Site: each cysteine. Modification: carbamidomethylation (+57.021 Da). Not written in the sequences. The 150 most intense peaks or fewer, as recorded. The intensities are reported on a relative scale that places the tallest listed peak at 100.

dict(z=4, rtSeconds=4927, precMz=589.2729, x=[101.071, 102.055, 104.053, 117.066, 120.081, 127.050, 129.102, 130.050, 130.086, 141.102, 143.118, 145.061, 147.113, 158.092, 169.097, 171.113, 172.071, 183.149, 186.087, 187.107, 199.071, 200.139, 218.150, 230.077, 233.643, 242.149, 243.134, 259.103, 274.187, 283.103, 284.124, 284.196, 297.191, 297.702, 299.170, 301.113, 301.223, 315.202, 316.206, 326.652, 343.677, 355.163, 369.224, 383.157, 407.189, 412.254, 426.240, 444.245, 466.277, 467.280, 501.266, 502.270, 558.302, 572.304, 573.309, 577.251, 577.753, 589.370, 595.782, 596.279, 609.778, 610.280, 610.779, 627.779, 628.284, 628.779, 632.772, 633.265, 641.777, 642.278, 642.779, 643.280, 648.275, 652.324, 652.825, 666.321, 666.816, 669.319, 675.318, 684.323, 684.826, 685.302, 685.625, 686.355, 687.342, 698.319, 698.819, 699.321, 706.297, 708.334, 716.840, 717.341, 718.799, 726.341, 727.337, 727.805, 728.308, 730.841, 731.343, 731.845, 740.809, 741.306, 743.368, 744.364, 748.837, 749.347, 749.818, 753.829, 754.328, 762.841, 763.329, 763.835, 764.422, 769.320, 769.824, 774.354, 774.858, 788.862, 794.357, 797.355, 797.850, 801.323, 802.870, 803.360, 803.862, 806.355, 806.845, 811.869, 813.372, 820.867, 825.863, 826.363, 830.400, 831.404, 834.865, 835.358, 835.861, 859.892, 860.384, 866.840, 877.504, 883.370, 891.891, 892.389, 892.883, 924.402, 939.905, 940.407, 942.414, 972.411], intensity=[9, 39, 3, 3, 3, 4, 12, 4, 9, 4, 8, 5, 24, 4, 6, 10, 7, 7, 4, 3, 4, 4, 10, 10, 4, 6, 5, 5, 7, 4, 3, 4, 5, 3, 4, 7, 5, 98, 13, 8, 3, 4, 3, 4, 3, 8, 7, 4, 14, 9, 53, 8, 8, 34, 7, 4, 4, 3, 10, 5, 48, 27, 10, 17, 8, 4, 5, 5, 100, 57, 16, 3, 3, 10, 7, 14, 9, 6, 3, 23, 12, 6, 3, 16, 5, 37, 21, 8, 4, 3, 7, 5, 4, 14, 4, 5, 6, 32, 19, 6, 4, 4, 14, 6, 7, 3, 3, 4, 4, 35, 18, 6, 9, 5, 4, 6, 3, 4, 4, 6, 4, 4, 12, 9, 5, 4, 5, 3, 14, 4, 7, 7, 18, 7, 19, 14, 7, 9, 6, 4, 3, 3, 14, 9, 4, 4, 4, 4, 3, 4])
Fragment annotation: 147.113 is y1 | 218.150 is y2 | 315.202 is y3 | 444.245 is y4 | 501.266 is y5 | 572.304 is y6 | 343.677 is y7++ | 743.368 is y8 | 830.400 is y9 | 727.805 is y15++ | 801.323 is y16++ | 866.840 is y17++ | 171.113 is b2 | 284.196 is b3 | 412.254 is b4 | 129.102 is y1-H2O | 130.086 is y1-NH3 | 200.139 is y2-H2O | 297.191 is y3-H2O | 669.319 is y7-NH3 | 726.341 is y8-NH3 | 813.372 is y9-NH3 | 407.189 is y9-NH3++ | 942.414 is y10-NH3 | 718.799 is y15-H2O++ | 769.320 is y16-CH4SO++ | 143.118 is a2 | 259.103 is internal-SGN | 284.124 is internal-GEP | 299.170 is internal-GIQ | 355.163 is internal-AGEP | 101.071 is Imm-Q | 102.055 is Imm-E | 104.053 is Imm-M | 316.206 is y3 isotope | 502.270 is y5 isotope | 573.309 is y6 isotope | 728.308 is y15++ isotope | 769.824 is y16-CH4SO++ isotope | 831.404 is y9 isotope
Top candidate: LGIQPIMM[Oxidation]SAGELESGNAGEPAK + a calcium ion in place of two protons (+37.947 Da) (site open)
Confidence: medium
Next best: LGIQPIM[Oxidation]MSAGELESGNAGEPAK + a calcium ion in place of two protons (+37.947 Da) (site open) (very low)
Too few site-determining ions to place the modification firmly.

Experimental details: The sample was taken from Marchantia polymorpha. Recorded for this sample: run type: fraction series; material: thallus with rhizoids; pooled conditions: Tak-1, Tak-2, Mpfer-1, Mpmri-1; extract: strong cation exchange fractionation; fraction: SCX fraction 5. Digest: trypsin. MS/MS on Q Exactive Plus, fragmentation by HCD.